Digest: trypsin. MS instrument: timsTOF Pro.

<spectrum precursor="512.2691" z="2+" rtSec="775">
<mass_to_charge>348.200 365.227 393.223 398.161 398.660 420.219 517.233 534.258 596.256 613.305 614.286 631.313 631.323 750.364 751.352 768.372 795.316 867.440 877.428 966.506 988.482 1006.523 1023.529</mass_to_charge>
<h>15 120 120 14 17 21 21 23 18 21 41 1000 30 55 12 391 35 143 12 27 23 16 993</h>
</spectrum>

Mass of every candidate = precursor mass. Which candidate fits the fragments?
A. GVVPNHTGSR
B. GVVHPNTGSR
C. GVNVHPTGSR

B; GVVHPNTGSR. b and y ions matched to peaks: 4 for A, 7 for B and 3 for C.

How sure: 0.99
Peaks accounted for:
mz,ion
365.227,a4
393.223,b4
420.219,y4
517.233,y5-NH3
534.258,y5
613.305,y6-H2O
614.286,y6-NH3
631.313,y6
750.364,y7-H2O
751.352,y7-NH3
768.372,y7
867.440,y8
966.506,y9
1023.529,prec